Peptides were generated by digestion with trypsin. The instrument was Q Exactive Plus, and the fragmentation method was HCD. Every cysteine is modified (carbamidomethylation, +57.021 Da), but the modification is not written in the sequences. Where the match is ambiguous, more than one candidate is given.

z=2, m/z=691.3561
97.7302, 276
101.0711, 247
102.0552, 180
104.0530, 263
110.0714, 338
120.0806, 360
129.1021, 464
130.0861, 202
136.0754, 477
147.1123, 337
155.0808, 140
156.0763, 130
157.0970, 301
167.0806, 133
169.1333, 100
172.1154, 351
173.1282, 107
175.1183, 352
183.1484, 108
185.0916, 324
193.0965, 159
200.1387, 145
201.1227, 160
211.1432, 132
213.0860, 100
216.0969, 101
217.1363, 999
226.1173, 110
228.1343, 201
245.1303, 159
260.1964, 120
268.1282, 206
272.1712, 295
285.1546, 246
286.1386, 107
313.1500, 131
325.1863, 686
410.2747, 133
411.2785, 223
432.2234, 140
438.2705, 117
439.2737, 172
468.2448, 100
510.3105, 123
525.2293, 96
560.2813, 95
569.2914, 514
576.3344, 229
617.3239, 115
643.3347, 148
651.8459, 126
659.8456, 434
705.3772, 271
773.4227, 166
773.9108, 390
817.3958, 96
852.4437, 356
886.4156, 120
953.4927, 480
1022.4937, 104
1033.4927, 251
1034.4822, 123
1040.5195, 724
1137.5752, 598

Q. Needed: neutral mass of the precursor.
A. From (m/z − 1.00728) × 2 we get 1380.698 Da.

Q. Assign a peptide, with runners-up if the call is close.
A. MLPSTFETQSIK
Confidence in the match: 99%

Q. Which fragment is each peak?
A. 101.0711: imm. Q, 102.0552: imm. E, 104.0530: imm. M, 120.0806: imm. F, 129.1021: y1-H2O, 130.0861: y1-NH3, 147.1123: y1, 217.1363: a2, 245.1303: b2, 260.1964: y2, 268.1282: int. PST-H2O, 286.1386: int. PST, 468.2448: y8-H2O++, 560.2813: y10-H2O++, 569.2914: y10++, 576.3344: y5, 617.3239: y11-NH3++, 705.3772: y6, 852.4437: y7, 953.4927: y8, 1040.5195: y9, 1137.5752: y10

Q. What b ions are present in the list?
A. b2.

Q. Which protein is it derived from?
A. Mitochondrial proton/calcium exchanger protein (Letm1, Q9Z2I0), residues 234 to 245.